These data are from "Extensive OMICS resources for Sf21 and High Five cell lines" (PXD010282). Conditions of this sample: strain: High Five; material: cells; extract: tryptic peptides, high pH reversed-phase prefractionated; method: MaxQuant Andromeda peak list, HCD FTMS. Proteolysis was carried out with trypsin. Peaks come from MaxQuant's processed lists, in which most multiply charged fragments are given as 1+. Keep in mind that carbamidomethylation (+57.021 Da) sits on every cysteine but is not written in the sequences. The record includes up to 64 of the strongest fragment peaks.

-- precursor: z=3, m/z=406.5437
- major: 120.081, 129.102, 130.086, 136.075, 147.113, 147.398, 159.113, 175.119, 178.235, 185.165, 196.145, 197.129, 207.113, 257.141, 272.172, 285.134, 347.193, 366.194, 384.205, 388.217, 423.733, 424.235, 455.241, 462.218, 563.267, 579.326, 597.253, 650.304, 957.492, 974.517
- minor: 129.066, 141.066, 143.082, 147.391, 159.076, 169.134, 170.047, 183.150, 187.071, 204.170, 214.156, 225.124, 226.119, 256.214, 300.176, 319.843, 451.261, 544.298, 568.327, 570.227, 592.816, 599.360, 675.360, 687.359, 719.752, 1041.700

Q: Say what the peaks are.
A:
- y1 +K, 147.113
- y3 +AE, 347.193
- y4 +N[Deamidated], 462.218
- y5 +T, 563.267
- y6 +S, 650.304
- b2 +HF, 285.134
- b3 +V, 384.205
- b4 +A, 455.241
- b5 +L, 568.327
- y1-H2O, 129.102
- y1-NH3, 130.086
- b3-H2O, 366.194
- a2, 257.141
- int(N[Deamidated]A-CO), 159.076
- int(N[Deamidated]A), 187.071
- imm(F), 120.081

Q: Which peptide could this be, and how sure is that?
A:
  HFVALSTN[Deamidated]AEK | almost certain, 99%

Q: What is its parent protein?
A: Glucose-6-phosphate isomerase (SFRICE_020782, A0A2H1W7Y5, Spodoptera frugiperda), residues 273 to 283; number of other genes with the same peptide: 3.